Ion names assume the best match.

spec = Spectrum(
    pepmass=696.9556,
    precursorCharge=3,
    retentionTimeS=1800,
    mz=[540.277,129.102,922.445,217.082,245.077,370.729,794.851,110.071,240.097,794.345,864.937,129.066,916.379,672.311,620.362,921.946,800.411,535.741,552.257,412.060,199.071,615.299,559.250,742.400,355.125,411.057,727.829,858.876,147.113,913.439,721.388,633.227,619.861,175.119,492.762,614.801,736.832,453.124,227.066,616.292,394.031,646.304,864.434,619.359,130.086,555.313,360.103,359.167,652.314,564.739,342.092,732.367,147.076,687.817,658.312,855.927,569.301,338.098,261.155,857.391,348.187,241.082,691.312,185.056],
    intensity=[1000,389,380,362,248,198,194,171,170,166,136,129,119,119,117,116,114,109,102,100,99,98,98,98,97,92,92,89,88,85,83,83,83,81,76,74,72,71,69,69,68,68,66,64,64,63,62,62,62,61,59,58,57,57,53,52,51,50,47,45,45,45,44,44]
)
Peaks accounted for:
ion	m/z
y6^2	370.73
y13^2 13C	794.85
b2-18	240.10
y13^2	794.35
y15^2	916.38
y11^2	672.31
y10^2 13C	615.30
b3-18	355.13
y12-18^2	727.83
y1	175.12
y8^2	492.76
y10^2	614.80
y12^2	736.83
b2-17	241.08
Matches:
- EQDEDEDEDEDKPRPSR (prob. 99%)
Precursor mass error: -3.2 ppm; Matched intensity: 21%; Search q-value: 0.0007

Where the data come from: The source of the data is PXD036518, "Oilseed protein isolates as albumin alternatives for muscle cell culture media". Experimental condition: organism: Glycine max; material: soybean protein isolate; extract: alkaline extraction, acid precipitation, soluble at pH 7.2, ultrafiltration 3 kDa. Digest: trypsin. Peptides were fragmented with HCD and the spectra were recorded on Orbitrap Exploris 480.